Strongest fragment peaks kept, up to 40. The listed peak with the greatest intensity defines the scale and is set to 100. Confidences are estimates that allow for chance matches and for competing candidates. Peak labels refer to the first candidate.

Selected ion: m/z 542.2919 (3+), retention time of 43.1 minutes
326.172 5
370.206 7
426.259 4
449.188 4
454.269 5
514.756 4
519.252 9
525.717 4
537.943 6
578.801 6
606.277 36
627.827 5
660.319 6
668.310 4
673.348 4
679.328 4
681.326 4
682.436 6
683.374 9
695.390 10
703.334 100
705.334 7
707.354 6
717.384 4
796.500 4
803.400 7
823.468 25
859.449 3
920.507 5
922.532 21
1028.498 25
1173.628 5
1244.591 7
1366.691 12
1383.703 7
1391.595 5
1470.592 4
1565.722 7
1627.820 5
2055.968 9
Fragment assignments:
- 519.252: y4
- 606.277: y5
- 703.334: y6
- 1028.498: y9
- 514.756: y9++
- 578.801: y10++
- 1383.703: y12
- 370.206: b4
- 823.468: b8
- 922.532: b9
- 1366.691: y12-NH3
- 673.348: b13-H2O++
- 326.172: internal PEV
Matches: {"AGLQVKPEVPSQESR": "99%"}
Bond coverage: 8 of 14 | Protein match: Ankyrin repeat domain-containing protein 35 (ANKRD35, Q8N283) | Taxon: Homo sapiens | Neutral mass: 1623.854 Da | Order not fixed by the main ion series: A1-L3, P7-E8, Q12-R15

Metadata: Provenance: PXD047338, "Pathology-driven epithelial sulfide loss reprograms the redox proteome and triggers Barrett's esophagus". The biological material was derived from Homo sapiens. The sample: material: esophageal biopsy. Digestion: trypsin. Instrument used: timsTOF Pro 2.